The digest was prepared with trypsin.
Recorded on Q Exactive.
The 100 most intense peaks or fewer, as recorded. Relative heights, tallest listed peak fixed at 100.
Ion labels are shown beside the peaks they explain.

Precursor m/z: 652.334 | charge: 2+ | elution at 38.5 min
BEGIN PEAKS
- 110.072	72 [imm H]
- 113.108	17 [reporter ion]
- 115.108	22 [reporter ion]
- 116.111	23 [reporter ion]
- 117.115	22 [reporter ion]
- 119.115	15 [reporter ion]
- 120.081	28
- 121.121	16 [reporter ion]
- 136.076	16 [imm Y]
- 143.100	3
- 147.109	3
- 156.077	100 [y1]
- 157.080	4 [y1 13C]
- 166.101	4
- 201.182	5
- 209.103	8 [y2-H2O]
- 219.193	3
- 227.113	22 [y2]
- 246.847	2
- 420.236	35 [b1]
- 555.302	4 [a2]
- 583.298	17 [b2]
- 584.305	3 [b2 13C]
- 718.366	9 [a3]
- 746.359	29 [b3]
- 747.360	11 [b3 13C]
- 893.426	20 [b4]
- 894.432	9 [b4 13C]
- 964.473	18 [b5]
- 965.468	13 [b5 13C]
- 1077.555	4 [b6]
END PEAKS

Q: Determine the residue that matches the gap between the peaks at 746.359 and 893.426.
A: Measured gap 147.067 versus residue mass 147.068: a match to phenylalanine (F).

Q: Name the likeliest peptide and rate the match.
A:
1) (+304.21)-DYYFALAH, probability 0.99

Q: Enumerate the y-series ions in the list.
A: y1 and y2.

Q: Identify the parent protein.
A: Glycogen phosphorylase, muscle form (PYGM, P00489, Oryctolagus cuniculus), residues 51 to 58 (not unique: other genes encoding it, 1).